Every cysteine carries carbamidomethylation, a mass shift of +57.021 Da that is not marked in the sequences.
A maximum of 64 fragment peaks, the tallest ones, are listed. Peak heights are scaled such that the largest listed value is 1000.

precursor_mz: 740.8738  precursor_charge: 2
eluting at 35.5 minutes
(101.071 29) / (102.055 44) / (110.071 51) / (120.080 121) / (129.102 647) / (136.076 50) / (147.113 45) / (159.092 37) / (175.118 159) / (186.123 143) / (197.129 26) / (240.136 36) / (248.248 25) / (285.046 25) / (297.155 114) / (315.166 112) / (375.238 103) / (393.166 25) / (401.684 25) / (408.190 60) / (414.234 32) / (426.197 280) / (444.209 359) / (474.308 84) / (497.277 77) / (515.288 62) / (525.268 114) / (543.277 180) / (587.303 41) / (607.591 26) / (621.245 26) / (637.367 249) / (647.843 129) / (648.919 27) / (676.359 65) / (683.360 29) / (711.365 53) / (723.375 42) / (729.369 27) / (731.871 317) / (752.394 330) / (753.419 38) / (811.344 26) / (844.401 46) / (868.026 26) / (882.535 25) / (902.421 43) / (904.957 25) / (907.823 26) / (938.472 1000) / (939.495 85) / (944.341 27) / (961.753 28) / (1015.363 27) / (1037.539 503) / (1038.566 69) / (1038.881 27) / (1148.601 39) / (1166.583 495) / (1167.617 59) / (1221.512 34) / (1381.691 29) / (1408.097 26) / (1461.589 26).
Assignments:
175.118	y1 +R
375.238	y3 +TV
474.308	y4 +V
637.367	y5 +Y
752.394	y6 +D
938.472	y7 +W
1037.539	y8 +V
1166.583	y9 +E
647.843	y10 2+ +K
676.359	y11 2+ +G
315.166	b3 +EGK
444.209	b4 +E
543.277	b5 +V
297.155	b3-H2O
426.197	b4-H2O
525.268	b5-H2O
102.055	a1
731.871	parent-H2O 2+
186.123	int GK
414.234	int GKEV
136.076	Imm-Y
159.092	Imm-W
ID: EGKEVWDYVTVR
Match confidence: very strong, 99%
Lower-ranked matches: none
PTMs: none | Theoretical neutral mass: 1479.7358 Da | Error: -1.9 ppm | Explained intensity: 68% | Bond coverage: 10 of 11 | Protein: Retinoid-inducible serine carboxypeptidase (SCPEP1, Q9HB40) | Protein positions: 35-46 | Taxon: Homo sapiens | Neutral mass: 1479.733 Da

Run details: Sample from Homo sapiens. Fragmentation by HCD.